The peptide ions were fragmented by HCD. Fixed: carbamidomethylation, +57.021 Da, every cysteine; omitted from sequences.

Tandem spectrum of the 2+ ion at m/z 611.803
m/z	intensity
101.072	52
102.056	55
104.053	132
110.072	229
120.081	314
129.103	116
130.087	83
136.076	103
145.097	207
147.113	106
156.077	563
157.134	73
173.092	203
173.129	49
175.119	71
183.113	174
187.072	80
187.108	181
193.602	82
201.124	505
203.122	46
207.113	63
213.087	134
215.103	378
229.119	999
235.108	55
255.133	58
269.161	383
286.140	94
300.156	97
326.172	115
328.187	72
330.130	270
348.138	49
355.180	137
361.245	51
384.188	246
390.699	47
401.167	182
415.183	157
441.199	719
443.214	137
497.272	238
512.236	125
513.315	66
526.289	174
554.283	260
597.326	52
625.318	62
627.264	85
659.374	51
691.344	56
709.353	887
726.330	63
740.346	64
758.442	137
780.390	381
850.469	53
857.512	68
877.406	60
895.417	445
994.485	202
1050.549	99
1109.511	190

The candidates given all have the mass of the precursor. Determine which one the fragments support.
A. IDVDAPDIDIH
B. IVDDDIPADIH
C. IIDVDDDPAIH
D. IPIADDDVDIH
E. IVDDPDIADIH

(A)
Ion matches (b and y): 15 for A, 9 for B, 4 for C, 6 for D and 9 for E.

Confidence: 99%
Peak identities:
b2	229.12
y6	709.35
int PDID	441.20
y1	156.08
a2	201.12
y8	895.42
y2	269.16
y7	780.39
int DV	215.10
int DVD	330.13
int PDIDI	554.28
y3	384.19
y4	497.27
imm(H)	110.07
y9	994.49
y10	1109.51
int DVDA	401.17
int DV-CO	187.11
y6^2+	355.18
b4	443.21
int PD	213.09
int PDI	326.17
int VDA	286.14
int DA	187.07
b3	328.19
b7	726.33
y8-H2O	877.41
y6-H2O	691.34
y7^2+	390.70